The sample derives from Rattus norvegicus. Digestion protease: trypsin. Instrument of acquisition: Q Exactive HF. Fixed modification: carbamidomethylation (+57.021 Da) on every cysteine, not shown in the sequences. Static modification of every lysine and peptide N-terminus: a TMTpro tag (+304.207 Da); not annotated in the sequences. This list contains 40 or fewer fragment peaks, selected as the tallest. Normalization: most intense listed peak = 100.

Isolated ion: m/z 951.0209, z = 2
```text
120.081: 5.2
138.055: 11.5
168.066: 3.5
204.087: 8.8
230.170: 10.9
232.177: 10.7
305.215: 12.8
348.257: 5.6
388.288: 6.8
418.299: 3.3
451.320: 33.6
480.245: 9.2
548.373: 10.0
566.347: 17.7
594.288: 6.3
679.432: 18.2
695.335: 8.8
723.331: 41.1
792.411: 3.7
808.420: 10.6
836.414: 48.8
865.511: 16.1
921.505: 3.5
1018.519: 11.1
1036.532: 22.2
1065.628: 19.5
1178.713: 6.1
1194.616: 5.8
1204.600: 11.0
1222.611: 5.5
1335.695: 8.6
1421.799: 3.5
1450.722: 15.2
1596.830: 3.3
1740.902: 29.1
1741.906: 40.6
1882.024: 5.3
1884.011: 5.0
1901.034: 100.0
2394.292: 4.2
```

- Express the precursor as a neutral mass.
  Subtract 1.00728 from the m/z and multiply the result by 2: 1900.027 Da.

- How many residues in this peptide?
  11 amino acid residues.

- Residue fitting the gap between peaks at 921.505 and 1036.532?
  The gap is 115.027, which matches aspartate (D), residue mass 115.027.

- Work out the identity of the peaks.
  451.320	y1 +K
566.347	y2 +D
679.432	y3 +I
865.511	y4 +W
921.505	b6
1036.532	b7 +D
1222.611	b8 +W
1335.695	b9 +I
1450.722	b10 +D
1018.519	b7-H2O
1204.600	b8-H2O
1194.616	a8
1901.034	parent
305.215	intact tag

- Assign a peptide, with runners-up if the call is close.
  - MADVTVDWIDK (high)

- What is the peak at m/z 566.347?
  m/z 566.347: y2, the last 2 residues (DK), charge 1+.